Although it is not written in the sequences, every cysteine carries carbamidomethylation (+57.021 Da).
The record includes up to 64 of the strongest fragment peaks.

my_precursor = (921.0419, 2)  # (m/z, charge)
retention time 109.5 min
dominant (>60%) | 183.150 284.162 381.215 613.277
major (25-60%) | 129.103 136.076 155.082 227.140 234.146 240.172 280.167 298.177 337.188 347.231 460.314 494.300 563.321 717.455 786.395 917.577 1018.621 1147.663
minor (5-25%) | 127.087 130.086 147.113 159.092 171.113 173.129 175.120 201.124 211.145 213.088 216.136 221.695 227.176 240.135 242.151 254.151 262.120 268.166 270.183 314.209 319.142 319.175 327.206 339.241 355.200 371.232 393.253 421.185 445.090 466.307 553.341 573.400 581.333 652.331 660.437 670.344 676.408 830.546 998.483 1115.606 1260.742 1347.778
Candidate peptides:
#1 [Formyl]-VVGPLSIETSIGSLLLSK [90%]
Elemental formula: C83H145N19O27
Theoretical neutral mass: 1840.0557 Da
Bonds covered: 16 of 17
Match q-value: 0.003
Precursor neutral mass: 1840.069 Da
Stretches of unproven order: V1-V2
Peak identities: 127.087 [int(GP-CO)]; 129.103 [y1-H2O]; 130.086 [y1-NH3]; 147.113 [y1]; 155.082 [int(GP)]; 171.113 [int(IG)]; 173.129 [int(LS-CO)]; 183.150 [int(PL-CO)]; 201.124 [int(LS)]; 211.145 [int(PL)]; 216.136 [y2-H2O]; 227.140 [b2]; 227.176 [int(LL)]; 234.146 [y2]; 254.151 [int(VGP)]; 268.166 [int(GPL)]; 280.167 [int(PLS-H2O)]; 284.162 [b3]; 298.177 [int(PLS)]; 314.209 [int(LSI)]; 347.231 [y3]; 355.200 [int(GPLS)]; 371.232 [int(IGSL)]; 381.215 [b4]; 460.314 [y4]; 466.307 [a5]; 494.300 [b5]; 553.341 [a6]; 563.321 [b6-H2O]; 573.400 [y5]; 581.333 [b6]; 660.437 [y6]; 676.408 [b7-H2O]; 717.455 [y7]; 830.546 [y8]; 917.577 [y9]; 1018.621 [y10]; 1147.663 [y11]; 1260.742 [y12]; 1347.778 [y13]

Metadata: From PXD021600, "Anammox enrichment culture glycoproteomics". The study's record names Candidatus Kuenenia stuttgartensis and Candidatus Brocadia sapporoensis. Protein cleavage by trypsin. The peptide ions were fragmented by HCD; the mass spectrometer was Q Exactive.